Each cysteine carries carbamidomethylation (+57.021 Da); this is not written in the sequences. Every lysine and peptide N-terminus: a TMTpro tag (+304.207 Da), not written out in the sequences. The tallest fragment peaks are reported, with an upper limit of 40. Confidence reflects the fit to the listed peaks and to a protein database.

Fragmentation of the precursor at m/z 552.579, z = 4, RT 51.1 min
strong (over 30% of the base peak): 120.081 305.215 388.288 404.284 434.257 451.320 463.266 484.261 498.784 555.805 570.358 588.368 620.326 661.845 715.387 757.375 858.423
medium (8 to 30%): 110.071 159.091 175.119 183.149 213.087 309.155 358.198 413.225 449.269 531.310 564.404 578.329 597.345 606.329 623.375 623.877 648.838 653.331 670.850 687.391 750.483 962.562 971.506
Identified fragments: 451.320 = y1, 564.404 = y2, 750.483 = y3, 962.562 = y5, 434.257 = b1, 531.310 = b2, 623.375 = b6(2+), 159.091 = immonium W, 305.215 = whole tag, 623.877 = b6(2+) isotope
Ranked matches:
- EPPNAKPDWLK | confident, 99%
Mods: only the fixed ones | Formula: C84[13C]21H166N18[15N]6O26 | Monoisotopic mass: 2206.2932 Da | Protein: NADH dehydrogenase [ubiquinone] 1 subunit C1, mitochondrial (NDUFC1, O43677) | Order not shown by the fragments: P3-K6, P7-D8

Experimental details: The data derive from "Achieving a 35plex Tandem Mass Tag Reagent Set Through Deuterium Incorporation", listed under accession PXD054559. Sample from Homo sapiens. Enzyme: trypsin. The fragmentation method was HCD.